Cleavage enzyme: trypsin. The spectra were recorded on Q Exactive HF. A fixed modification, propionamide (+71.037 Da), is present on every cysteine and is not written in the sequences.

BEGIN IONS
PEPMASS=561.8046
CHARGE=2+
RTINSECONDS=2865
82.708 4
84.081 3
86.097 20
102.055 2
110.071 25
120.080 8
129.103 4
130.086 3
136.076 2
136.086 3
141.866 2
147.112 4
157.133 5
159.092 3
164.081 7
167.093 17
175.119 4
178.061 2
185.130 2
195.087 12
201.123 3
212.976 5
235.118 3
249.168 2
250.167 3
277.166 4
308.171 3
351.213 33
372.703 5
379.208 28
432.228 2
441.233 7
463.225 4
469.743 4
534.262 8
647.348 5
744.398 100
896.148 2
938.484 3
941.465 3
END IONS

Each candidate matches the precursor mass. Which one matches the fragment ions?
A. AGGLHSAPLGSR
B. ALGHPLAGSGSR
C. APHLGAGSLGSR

Best fit: B
The matched b and y ions number 1 for A, 11 for B and 2 for C.

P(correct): 0.99
Explained peaks:
175.119 y1
463.225 y5
534.262 y6
647.348 y7
744.398 y8
372.703 y8++
441.233 y9++
938.484 y10
469.743 y10++
185.130 b2
379.208 b4
432.228 y9-H2O++
157.133 a2
351.213 a4
167.093 internal-GH-CO
195.087 internal-GH
235.118 internal-HP
308.171 internal-LGH
86.097 Imm-L/I
110.071 Imm-H